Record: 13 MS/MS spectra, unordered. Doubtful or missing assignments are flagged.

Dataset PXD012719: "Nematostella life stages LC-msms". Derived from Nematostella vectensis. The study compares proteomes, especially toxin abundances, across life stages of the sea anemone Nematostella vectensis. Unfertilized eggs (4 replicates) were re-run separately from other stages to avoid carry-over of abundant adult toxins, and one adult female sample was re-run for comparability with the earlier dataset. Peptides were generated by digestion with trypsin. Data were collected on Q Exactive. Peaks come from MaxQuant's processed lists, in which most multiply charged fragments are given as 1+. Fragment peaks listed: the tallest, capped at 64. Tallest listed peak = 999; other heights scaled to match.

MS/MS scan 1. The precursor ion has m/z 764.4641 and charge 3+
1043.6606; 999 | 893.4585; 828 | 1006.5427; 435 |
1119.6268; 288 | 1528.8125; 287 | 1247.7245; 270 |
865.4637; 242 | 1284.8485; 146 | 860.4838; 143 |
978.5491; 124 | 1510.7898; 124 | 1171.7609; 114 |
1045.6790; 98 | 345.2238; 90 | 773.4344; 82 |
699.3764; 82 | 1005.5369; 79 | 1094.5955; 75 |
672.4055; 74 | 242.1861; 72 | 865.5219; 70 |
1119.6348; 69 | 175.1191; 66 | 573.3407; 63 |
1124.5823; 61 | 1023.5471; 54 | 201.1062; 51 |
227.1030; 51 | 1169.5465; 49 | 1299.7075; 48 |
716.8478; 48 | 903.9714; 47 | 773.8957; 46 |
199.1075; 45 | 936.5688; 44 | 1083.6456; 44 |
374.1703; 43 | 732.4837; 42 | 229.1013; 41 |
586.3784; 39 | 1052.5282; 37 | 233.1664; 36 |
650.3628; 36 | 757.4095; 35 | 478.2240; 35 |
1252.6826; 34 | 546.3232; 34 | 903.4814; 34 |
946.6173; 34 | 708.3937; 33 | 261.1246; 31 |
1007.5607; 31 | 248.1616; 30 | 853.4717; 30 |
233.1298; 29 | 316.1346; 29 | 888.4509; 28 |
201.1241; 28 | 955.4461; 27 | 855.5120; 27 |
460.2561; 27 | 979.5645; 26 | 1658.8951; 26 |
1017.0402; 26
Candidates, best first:
- DRNTIVGHILKPTIFALLLR as its M+1 isotope [probable, 90%]
Elemental formula: C106H180N30O26
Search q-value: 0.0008
Species: Nematostella vectensis
Neutral mass: 2290.370 Da (M+1 peak)
Residues whose order the peaks leave open: D1-V6, G7-H8, T13-I14, F15-L19
Assigned peaks: [(1043.6606, "y9"), (893.4585, "b8"), (1006.5427, "b9"), (1119.6268, "b10"), (1247.7245, "b11"), (865.4637, "a8"), (1284.8485, "y11"), (978.5491, "a9"), (1171.7609, "y10"), (699.3764, "b6"), (242.1861, "int. LK"), (175.1191, "y1"), (199.1075, "int. PT"), (732.4837, "y6"), (586.3784, "y10++"), (946.6173, "y8")]

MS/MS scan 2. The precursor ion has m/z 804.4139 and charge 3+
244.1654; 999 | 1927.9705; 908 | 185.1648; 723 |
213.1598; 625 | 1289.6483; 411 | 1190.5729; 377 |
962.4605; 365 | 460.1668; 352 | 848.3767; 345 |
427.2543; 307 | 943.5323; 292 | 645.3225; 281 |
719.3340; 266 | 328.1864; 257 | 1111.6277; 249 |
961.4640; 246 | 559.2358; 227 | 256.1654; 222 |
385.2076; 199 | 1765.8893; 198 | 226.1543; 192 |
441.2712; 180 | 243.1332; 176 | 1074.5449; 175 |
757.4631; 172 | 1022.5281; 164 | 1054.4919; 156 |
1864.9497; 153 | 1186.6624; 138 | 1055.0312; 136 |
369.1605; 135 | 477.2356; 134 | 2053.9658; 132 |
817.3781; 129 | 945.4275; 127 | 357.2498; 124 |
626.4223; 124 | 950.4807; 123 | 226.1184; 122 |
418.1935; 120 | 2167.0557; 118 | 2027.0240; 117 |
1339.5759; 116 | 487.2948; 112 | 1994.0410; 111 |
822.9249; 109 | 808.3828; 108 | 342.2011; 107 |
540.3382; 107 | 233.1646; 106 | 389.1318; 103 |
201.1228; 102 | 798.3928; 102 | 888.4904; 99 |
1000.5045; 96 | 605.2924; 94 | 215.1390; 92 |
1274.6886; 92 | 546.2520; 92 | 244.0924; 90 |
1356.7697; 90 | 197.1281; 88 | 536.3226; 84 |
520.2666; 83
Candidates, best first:
- SSKDQVYMDAVDKWMGVLLPK as its M+1 isotope [confident, 99%]
Elemental formula: C108H172N26O32S2
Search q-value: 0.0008
Species: Nematostella vectensis
Neutral mass: 2410.220 Da (M+1 peak)
Residues whose order the peaks leave open: S1-D4, M8-D9, A10-V11, K13-W14, G16-L18, P20-K21
Assigned peaks: [(244.1654, "y2"), (645.3225, "b6"), (1765.8893, "y15"), (226.1543, "y2-H2O"), (757.4631, "y7"), (1186.6624, "y10"), (2053.9658, "b18"), (357.2498, "y3"), (626.4223, "y6"), (418.1935, "b4"), (2167.0557, "b19"), (1339.5759, "b12"), (808.3828, "b7"), (798.3928, "prec-NH3+++"), (546.2520, "b5"), (1356.7697, "y12"), (536.3226, "y9++")]

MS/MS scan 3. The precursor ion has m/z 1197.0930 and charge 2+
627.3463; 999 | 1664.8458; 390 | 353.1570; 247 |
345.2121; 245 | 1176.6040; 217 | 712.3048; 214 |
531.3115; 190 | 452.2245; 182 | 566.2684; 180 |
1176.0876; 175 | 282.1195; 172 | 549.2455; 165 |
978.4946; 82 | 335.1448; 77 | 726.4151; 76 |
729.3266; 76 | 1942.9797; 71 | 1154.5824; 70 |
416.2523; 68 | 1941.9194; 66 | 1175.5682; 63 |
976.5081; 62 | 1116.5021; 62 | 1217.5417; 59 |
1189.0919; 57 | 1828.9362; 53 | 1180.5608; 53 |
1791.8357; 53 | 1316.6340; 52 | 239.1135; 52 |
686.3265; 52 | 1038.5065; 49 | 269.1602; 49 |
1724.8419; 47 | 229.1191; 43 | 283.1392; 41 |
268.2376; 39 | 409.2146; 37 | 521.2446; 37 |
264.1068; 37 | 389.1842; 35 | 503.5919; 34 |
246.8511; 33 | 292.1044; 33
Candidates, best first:
- (carb)-HTAVNYPLTDYVSYVPNAPTK [probable, 90%]
Elemental formula: C109H161N27O34
Precursor error: +0.6 ppm
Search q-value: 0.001
Species: Nematostella vectensis
Neutral mass: 2392.171 Da
Residues whose order the peaks leave open: H1-T2, P7-V12, S13-Y14, P16-N17, P19-K21
Assigned peaks: [(627.3463, "y6"), (1664.8458, "y15"), (353.1570, "b3"), (345.2121, "y3"), (712.3048, "b6-NH3"), (452.2245, "b4"), (566.2684, "b5"), (282.1195, "b2"), (549.2455, "b5-NH3"), (335.1448, "b3-H2O"), (726.4151, "y7"), (729.3266, "b6"), (416.2523, "y4"), (976.5081, "y9"), (283.1392, "int. PNA"), (264.1068, "b2-H2O")]

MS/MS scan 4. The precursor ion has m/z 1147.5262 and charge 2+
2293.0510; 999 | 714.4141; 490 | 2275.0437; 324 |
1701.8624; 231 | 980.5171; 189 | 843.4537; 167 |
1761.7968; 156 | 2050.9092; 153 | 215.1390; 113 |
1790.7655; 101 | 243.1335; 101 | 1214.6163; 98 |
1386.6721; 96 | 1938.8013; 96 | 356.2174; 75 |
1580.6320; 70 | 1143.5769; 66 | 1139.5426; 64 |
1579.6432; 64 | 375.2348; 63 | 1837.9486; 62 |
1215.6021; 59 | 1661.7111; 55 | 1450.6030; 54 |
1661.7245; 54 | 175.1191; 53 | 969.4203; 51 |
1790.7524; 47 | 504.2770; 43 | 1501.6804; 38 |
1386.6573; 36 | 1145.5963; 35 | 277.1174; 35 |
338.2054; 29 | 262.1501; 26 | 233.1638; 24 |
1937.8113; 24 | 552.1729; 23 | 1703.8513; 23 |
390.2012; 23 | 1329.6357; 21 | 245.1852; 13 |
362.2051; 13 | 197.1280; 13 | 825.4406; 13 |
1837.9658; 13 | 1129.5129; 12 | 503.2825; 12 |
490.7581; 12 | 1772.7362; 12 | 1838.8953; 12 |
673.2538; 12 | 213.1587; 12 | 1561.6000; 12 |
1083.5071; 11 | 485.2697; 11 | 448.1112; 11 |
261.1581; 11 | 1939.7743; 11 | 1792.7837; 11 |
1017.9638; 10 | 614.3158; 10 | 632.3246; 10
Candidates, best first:
- EILFEC(cam)DGDAYHEPIELSR as its M+1 isotope [confident, 99%]
Elemental formula: C100H149N25O35S
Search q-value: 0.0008
Species: Nematostella vectensis
Neutral mass: 2293.038 Da (M+1 peak)
Residues whose order the peaks leave open: E1-I2, P14-I15
Assigned peaks: [(2293.0510, "prec"), (714.4141, "y6"), (980.5171, "y8"), (843.4537, "y7"), (2050.9092, "y17"), (215.1390, "a2"), (1790.7655, "y15"), (243.1335, "b2"), (1214.6163, "y10"), (1386.6721, "y12"), (1938.8013, "y16 isotope"), (356.2174, "b3"), (1143.5769, "y9"), (1579.6432, "b13"), (375.2348, "y3"), (1450.6030, "b12"), (1661.7245, "y14"), (175.1191, "y1"), (969.4203, "y16++"), (504.2770, "y4"), (1501.6804, "y13"), (277.1174, "int. FE"), (338.2054, "b3-H2O"), (262.1501, "y2"), (233.1638, "int. LF-CO"), (1937.8113, "y16"), (552.1729, "int. FEC(cam)D"), (390.2012, "int. LFE"), (1329.6357, "y11"), (825.4406, "y7-H2O"), (503.2825, "b4"), (1772.7362, "y15-H2O"), (485.2697, "b4-H2O"), (448.1112, "int. C(cam)DGD"), (261.1581, "int. LF"), (614.3158, "b5-H2O"), (632.3246, "b5")]

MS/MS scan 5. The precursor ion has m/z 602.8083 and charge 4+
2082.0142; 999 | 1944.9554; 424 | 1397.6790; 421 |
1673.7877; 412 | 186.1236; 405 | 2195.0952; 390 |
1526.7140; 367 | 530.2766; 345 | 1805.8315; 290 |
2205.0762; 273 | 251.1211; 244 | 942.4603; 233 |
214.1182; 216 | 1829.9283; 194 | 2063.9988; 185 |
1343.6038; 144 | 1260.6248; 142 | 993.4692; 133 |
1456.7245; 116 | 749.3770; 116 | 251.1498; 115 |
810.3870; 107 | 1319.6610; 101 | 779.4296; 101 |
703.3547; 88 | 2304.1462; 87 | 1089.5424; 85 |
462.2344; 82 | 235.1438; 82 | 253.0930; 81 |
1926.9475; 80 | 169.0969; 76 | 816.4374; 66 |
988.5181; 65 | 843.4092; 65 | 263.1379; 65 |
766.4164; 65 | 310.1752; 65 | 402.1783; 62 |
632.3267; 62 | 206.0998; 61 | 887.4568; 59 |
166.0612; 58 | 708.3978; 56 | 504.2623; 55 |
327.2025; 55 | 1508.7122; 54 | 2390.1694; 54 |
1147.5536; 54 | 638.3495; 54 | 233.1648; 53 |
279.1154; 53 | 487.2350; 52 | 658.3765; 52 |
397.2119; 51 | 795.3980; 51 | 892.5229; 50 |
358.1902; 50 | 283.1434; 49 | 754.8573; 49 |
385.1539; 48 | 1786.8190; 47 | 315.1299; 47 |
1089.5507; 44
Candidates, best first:
- NVIHDTTGLRPDHWQQLSYK [confident, 99%]
Elemental formula: C107H162N32O32
Precursor error: +0.3 ppm
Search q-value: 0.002
Neutral mass: 2407.204 Da
Residues whose order the peaks leave open: N1-V2, T6-D12, Q16-L17, Y19-K20
Assigned peaks: [(2082.0142, "y17"), (1944.9554, "y16"), (186.1236, "a2"), (2195.0952, "y18"), (214.1182, "b2"), (1829.9283, "y15"), (2063.9988, "y17-H2O"), (1456.7245, "b13"), (749.3770, "y6-NH3"), (251.1498, "int. IH"), (1319.6610, "b12"), (1089.5424, "y18-NH3++"), (253.0930, "int. HD"), (1926.9475, "y16-H2O"), (766.4164, "y6"), (310.1752, "y2"), (327.2025, "b3"), (638.3495, "y5"), (397.2119, "y3"), (1089.5507, "y8")]

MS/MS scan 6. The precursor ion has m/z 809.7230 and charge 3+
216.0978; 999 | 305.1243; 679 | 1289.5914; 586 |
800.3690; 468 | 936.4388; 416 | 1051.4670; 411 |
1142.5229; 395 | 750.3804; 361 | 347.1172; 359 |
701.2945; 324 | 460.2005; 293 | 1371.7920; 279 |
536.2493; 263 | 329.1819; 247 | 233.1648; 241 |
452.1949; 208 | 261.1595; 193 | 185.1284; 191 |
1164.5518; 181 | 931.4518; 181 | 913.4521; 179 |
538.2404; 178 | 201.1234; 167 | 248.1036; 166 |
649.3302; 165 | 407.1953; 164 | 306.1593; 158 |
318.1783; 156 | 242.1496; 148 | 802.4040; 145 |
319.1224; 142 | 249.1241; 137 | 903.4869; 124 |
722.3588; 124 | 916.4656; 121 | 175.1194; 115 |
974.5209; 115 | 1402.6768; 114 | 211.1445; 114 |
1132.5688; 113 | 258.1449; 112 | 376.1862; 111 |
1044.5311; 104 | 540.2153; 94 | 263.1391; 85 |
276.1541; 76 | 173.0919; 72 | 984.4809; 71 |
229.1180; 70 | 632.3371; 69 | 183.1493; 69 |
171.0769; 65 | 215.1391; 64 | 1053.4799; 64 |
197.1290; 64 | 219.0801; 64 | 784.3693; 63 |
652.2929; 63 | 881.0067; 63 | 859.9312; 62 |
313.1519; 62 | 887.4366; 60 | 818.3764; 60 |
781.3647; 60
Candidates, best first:
- (carb)-GFGFVTFANPEDAQTAVNSLNGK [possible, 40%]
Neutral mass: 2426.147 Da
Assigned peaks: [(305.1243, "b3"), (452.1949, "b4"), (248.1036, "b2"), (318.1783, "y3"), (903.4869, "y9"), (722.3588, "y14++"), (632.3371, "y6"), (781.3647, "b7-H2O")]

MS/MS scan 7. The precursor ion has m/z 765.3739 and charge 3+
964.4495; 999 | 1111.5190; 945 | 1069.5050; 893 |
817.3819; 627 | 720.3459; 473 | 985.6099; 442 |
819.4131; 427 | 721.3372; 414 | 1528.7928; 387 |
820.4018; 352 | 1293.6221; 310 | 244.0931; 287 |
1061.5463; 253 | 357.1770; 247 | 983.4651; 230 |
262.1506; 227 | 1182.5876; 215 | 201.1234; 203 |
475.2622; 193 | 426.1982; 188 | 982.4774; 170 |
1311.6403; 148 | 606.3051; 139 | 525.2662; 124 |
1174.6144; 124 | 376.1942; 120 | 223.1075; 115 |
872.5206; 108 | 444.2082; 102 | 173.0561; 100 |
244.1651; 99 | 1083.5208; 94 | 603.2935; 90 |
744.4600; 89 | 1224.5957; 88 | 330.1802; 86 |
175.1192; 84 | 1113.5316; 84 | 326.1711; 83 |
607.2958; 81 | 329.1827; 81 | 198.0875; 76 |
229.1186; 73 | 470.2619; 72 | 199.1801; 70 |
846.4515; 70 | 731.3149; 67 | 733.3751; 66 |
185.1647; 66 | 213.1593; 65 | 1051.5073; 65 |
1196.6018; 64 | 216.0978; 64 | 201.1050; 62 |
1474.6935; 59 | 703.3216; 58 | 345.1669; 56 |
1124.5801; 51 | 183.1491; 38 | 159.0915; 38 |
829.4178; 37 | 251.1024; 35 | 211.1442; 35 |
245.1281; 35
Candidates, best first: unassigned
Neutral mass: 2293.100 Da

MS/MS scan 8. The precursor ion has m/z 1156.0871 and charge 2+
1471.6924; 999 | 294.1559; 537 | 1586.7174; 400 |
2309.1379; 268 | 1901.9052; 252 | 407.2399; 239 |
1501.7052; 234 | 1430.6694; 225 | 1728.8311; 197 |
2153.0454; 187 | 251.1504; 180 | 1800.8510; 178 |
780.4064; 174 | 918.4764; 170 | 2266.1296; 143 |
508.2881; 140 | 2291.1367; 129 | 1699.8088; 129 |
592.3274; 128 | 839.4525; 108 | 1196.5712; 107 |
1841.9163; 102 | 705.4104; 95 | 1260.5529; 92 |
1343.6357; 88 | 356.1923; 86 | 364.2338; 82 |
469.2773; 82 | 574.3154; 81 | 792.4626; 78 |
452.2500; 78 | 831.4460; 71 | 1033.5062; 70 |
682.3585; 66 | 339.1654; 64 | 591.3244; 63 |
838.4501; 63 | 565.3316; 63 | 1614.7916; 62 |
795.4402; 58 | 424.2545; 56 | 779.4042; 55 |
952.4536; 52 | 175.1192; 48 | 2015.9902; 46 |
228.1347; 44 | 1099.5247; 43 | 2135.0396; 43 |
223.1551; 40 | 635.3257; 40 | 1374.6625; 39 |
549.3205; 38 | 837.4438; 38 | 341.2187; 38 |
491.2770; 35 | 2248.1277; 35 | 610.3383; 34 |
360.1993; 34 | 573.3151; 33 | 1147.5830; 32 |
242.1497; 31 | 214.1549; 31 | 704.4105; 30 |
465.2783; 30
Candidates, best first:
- QINIINLASFYDSPVFQANR as its M+1 isotope [probable, 85%]
Elemental formula: C105H160N28O31
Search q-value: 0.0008
Species: Nematostella vectensis
Neutral mass: 2310.160 Da (M+1 peak)
Residues whose order the peaks leave open: Q1-I2, P14-V15, F16-Q17, A18-N19
Assigned peaks: [(1501.7052, "y13"), (1430.6694, "y12"), (1728.8311, "y15"), (918.4764, "y8"), (1196.5712, "y10"), (1841.9163, "y16"), (1343.6357, "y11"), (356.1923, "b3"), (469.2773, "b4"), (792.4626, "b7-NH3"), (452.2500, "b4-NH3"), (831.4460, "y7"), (1033.5062, "y9"), (339.1654, "b3-NH3"), (565.3316, "b5-NH3"), (1614.7916, "y14"), (175.1192, "y1"), (635.3257, "y5"), (341.2187, "int. INI"), (360.1993, "y3"), (242.1497, "b2"), (214.1549, "a2")]

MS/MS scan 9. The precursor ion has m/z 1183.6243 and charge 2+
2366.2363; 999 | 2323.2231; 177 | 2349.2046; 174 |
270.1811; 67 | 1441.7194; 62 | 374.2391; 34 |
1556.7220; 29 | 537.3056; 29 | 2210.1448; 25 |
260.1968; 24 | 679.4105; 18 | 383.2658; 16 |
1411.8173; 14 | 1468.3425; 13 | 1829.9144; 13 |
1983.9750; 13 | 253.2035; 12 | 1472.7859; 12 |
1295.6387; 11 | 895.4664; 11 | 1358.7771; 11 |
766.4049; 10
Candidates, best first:
- (carb)-ILLNSLLDFERDQTQYNLK [probable, 90%]
Elemental formula: C105H168N28O34
Precursor error: +2.6 ppm
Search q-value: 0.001
Neutral mass: 2365.234 Da
Residues whose order the peaks leave open: N4-L7, F9-D12, T14-Q15, L18-K19
Assigned peaks: [(2366.2363, "prec"), (270.1811, "b2"), (1441.7194, "y11"), (374.2391, "y3"), (1556.7220, "y12"), (537.3056, "y4"), (2210.1448, "y18"), (260.1968, "y2"), (679.4105, "b6-H2O"), (383.2658, "b3"), (1829.9144, "b15"), (1983.9750, "y16"), (1472.7859, "b12"), (766.4049, "y6")]

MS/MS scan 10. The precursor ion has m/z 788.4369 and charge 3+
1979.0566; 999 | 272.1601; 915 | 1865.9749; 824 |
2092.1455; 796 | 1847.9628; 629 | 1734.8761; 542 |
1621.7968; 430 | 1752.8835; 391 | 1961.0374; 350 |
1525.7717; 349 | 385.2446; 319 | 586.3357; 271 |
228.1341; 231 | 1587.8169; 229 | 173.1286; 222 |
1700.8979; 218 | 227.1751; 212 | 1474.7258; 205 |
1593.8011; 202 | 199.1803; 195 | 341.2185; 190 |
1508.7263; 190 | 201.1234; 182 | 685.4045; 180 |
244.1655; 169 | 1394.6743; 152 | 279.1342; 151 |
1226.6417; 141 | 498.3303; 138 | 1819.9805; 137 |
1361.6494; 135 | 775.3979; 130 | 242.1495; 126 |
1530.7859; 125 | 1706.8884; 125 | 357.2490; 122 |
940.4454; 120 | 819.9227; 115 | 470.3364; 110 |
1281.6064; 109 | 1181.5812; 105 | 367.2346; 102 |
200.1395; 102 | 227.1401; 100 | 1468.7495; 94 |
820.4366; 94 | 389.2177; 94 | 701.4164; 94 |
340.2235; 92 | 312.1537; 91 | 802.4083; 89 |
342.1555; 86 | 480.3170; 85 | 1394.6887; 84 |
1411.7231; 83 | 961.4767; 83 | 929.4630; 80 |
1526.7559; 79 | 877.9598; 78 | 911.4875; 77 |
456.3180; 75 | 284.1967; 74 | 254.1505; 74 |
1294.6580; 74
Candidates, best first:
- TGILLLNLGGPEKQEDVHGFLL [confident, 99%]
Elemental formula: C108H175N27O32
Precursor error: -0.3 ppm
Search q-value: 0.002
Neutral mass: 2362.289 Da
Residues whose order the peaks leave open: T1-I3, P11-Q14, E15-D16, H18-L22
Assigned peaks: [(1979.0566, "y18"), (272.1601, "b3"), (1865.9749, "y17"), (2092.1455, "y19"), (1847.9628, "y17-H2O"), (1734.8761, "y16-H2O"), (1752.8835, "y16"), (1961.0374, "y18-H2O"), (1525.7717, "y14"), (385.2446, "b4"), (586.3357, "y5"), (228.1341, "int. LN"), (227.1751, "y2-H2O"), (341.2185, "int. LLN"), (1508.7263, "y14-NH3"), (685.4045, "y6"), (244.1655, "a3"), (498.3303, "b5"), (357.2490, "a4"), (819.9227, "y15++"), (470.3364, "a5"), (367.2346, "b4-H2O"), (200.1395, "int. LN-CO"), (1468.7495, "y13"), (342.1555, "int. HGF"), (480.3170, "b5-H2O"), (1394.6887, "y12-NH3"), (1411.7231, "y12"), (929.4630, "y8"), (284.1967, "int. GIL"), (254.1505, "b3-H2O")]

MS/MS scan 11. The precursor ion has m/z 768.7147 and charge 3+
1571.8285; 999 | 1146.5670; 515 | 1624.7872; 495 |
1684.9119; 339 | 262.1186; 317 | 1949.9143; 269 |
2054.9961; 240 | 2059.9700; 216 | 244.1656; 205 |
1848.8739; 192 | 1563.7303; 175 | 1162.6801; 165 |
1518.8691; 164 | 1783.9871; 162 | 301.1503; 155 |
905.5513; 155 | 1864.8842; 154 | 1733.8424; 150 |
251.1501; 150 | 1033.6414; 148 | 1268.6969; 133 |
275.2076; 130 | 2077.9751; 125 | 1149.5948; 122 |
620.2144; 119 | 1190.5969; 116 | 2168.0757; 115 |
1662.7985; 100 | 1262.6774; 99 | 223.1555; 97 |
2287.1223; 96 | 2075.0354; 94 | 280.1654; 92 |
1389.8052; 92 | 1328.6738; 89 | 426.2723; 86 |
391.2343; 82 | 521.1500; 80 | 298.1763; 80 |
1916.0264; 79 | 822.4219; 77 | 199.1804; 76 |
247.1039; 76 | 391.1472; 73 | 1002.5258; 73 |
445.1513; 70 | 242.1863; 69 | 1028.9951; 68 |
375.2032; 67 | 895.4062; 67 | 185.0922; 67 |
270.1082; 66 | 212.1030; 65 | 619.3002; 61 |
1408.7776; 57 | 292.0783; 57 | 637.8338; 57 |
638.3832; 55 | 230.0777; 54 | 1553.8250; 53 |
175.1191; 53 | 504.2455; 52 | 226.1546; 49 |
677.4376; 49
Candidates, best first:
- GGDC(cam)MVIPSIKPEEEGTIFPK [probable, 90%]
Elemental formula: C101H162N24O33S2
Precursor error: +2.0 ppm
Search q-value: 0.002
Species: Nematostella vectensis
Neutral mass: 2303.122 Da
Residues whose order the peaks leave open: G1-D3, C4-M5, P8-I10, P12-I18, P20-K21
Assigned peaks: [(1571.8285, "y14"), (1146.5670, "y10"), (1684.9119, "y15"), (244.1656, "y2"), (1783.9871, "y16"), (620.2144, "b6"), (2075.0354, "y18"), (280.1654, "int. IPS-H2O"), (426.2723, "int. PSIK"), (391.2343, "y3"), (521.1500, "b5"), (298.1763, "int. IPS"), (391.1472, "int. C(cam)MV"), (619.3002, "b12-H2O++"), (637.8338, "y11++"), (230.0777, "b3"), (1553.8250, "y14-H2O"), (226.1546, "y2-H2O")]

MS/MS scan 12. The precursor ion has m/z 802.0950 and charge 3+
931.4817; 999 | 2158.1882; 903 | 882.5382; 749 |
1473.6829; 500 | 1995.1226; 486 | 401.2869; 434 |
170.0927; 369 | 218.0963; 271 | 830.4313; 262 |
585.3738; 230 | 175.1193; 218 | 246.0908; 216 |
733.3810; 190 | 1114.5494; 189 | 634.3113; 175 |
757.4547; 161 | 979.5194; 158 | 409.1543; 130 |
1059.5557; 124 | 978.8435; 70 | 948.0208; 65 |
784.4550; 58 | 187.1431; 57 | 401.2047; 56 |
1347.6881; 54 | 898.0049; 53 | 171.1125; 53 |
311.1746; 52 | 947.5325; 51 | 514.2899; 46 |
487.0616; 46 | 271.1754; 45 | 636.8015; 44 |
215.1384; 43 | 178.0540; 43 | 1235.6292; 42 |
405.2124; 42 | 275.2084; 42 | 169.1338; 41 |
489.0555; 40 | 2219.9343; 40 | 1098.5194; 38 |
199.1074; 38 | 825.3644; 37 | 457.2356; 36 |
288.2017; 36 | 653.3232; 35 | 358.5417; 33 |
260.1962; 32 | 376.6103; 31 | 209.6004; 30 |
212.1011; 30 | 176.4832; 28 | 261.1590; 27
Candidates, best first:
- NMYTVARPIETSSAPSLPNVKK as its M+1 isotope [probable, 90%]
Elemental formula: C105H175N29O33S
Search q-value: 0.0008
Species: Nematostella vectensis
Neutral mass: 2403.263 Da (M+1 peak)
Residues whose order the peaks leave open: N1-M2, A6-A14, P15-L17, P18-V20
Assigned peaks: [(2158.1882, "y20"), (882.5382, "y8"), (1995.1226, "y19"), (218.0963, "a2"), (585.3738, "y5"), (246.0908, "b2"), (409.1543, "b3"), (898.0049, "y17++"), (947.5325, "y18++"), (275.2084, "y2")]

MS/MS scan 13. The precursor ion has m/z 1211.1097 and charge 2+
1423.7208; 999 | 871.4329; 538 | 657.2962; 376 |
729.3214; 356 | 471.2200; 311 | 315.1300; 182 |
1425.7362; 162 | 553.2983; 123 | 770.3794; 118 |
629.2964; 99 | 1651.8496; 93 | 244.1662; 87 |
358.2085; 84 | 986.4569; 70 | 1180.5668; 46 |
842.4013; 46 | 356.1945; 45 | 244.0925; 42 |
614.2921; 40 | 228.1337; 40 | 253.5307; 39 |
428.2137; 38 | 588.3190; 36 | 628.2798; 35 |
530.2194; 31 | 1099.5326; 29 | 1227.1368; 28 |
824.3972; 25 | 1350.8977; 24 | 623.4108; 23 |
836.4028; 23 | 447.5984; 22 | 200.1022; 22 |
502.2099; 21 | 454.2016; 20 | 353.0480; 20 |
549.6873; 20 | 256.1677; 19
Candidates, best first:
- (carb)-LAQDWLDIPQVLDPADMVNPK [probable, 90%]
Elemental formula: C108H169N27O34S
Precursor error: +0.1 ppm
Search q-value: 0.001
Species: Nematostella vectensis
Neutral mass: 2420.205 Da
Residues whose order the peaks leave open: L1-A2, D7-I8, P9-V11, P14-D16, M17-V18, P20-K21
Assigned peaks: [(1423.7208, "y13"), (871.4329, "y8"), (657.2962, "b5"), (471.2200, "b4"), (315.1300, "int. AQD"), (553.2983, "int. PQVLD"), (770.3794, "b6"), (1651.8496, "y15"), (244.1662, "y2"), (358.2085, "y3"), (986.4569, "y9"), (356.1945, "b3"), (244.0925, "int. QD"), (228.1337, "b2"), (588.3190, "y5"), (1099.5326, "y10"), (200.1022, "int. AQ"), (454.2016, "b4-NH3")]